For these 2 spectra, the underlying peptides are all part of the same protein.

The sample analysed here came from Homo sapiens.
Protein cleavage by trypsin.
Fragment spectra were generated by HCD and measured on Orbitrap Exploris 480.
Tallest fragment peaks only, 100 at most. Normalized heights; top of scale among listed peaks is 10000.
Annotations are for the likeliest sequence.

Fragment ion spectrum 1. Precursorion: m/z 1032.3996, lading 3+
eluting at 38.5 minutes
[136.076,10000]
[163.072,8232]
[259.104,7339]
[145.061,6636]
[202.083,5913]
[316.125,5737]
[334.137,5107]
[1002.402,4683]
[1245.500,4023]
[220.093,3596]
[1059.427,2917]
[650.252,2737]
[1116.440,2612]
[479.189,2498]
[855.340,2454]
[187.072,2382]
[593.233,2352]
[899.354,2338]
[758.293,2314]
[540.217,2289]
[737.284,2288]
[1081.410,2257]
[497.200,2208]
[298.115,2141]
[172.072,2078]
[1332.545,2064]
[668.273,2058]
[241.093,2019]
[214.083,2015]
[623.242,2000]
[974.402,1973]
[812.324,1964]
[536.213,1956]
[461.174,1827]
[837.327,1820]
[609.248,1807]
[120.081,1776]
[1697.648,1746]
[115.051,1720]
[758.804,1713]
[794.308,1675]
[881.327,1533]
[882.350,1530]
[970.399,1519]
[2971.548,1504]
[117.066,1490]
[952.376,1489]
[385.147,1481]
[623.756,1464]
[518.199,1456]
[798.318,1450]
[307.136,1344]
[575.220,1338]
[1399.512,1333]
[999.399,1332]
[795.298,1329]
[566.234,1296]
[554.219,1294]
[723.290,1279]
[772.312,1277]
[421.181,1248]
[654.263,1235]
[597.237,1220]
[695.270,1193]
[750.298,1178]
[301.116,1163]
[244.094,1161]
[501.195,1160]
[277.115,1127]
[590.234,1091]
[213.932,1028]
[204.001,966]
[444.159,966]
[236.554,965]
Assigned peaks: [(163.072, "y2+"), (220.093, "y3+"), (277.115, "y4+"), (334.137, "y5+"), (497.200, "y6+"), (554.219, "y7+"), (668.273, "y9+"), (812.324, "y11+"), (899.354, "y12+"), (970.399, "y13+"), (115.051, "b2+"), (202.083, "b3+"), (259.104, "b4+"), (316.125, "b5+"), (540.217, "b7+"), (597.237, "b8+"), (654.263, "b9+"), (798.318, "b11+"), (855.340, "b12+"), (1002.402, "b13+"), (1059.427, "b14+"), (1116.440, "b15+"), (1245.500, "b16+"), (623.242, "b16++"), (1332.545, "b17+"), (695.270, "b18++"), (145.061, "y2-H2O+"), (479.189, "y6-H2O+"), (536.213, "y7-H2O+"), (593.233, "y8-H2O+"), (650.252, "y9-H2O+"), (737.284, "y10-H2O+"), (794.308, "y11-H2O+"), (881.327, "y12-H2O+"), (952.376, "y13-H2O+"), (1081.410, "y14-H2O+"), (241.093, "b4-H2O+"), (298.115, "b5-H2O+"), (385.147, "b6-H2O+"), (837.327, "b12-H2O+"), (758.293, "b20-H2O++"), (172.072, "int(GGG)"), (187.072, "int(GE)"), (244.094, "int(GGE)"), (301.116, "int(GGGE)"), (120.081, "immonium F"), (136.076, "immonium Y")]
Putative peptide: GGSGGSHGGGSGFGGESGGSYGGGEEASGSGGGYGGGSG
How sure: 0.99
Close rivals: -

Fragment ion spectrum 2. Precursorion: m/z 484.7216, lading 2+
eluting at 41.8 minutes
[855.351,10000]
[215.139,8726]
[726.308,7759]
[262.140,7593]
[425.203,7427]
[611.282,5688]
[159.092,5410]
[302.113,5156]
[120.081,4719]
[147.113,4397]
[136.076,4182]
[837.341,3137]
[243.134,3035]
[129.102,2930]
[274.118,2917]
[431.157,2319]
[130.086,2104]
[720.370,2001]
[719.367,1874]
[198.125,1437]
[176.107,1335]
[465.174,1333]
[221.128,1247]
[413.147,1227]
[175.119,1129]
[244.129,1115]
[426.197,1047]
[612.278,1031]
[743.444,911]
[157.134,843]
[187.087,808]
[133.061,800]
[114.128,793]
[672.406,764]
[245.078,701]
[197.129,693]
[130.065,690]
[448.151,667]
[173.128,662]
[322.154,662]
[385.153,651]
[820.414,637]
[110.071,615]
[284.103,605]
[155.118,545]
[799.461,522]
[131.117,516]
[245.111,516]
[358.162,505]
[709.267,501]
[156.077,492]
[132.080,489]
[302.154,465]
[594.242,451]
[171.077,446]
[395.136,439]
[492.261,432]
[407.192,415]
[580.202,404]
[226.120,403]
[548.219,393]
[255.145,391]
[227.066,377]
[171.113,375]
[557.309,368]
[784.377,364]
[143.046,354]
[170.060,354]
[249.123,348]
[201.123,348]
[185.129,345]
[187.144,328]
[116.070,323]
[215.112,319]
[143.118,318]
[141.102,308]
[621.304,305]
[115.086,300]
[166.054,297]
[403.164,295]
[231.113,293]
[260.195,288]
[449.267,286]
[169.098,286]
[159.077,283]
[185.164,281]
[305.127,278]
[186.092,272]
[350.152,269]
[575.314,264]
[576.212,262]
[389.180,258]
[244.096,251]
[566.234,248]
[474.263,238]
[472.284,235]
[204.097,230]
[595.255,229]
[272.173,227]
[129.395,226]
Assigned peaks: [(147.113, "y1+"), (262.140, "y2+"), (425.203, "y3+"), (611.282, "y4+"), (726.308, "y5+"), (855.351, "y6+"), (243.134, "b2+"), (358.162, "b3+"), (129.102, "y1-H2O+"), (130.086, "y1-NH3+"), (244.129, "y2-H2O+"), (245.111, "y2-NH3+"), (407.192, "y3-H2O+"), (837.341, "y6-H2O+"), (215.139, "a2+"), (245.078, "int(Q[Deamidated]D)"), (274.118, "int(DW-CO)"), (302.113, "int(DW)"), (322.154, "int(WY-CO)"), (350.152, "int(WY)"), (431.157, "int(Q[Deamidated]DW)"), (465.174, "int(DWY)"), (580.202, "int(DWYD)"), (136.076, "immonium Y"), (159.092, "immonium W")]
Putative peptide: IQ[Deamidated]DWYDK
How sure: 0.99
Close rivals: -

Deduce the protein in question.
Keratin, type I cytoskeletal 9 (KRT9, P35527).

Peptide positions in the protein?
IQDWYDK (185-191), GGSGGSHGGGSGFGGESGGSYGGGEEASGSGGGYGGGSG (580-618).

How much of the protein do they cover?
46/623 residues (7%).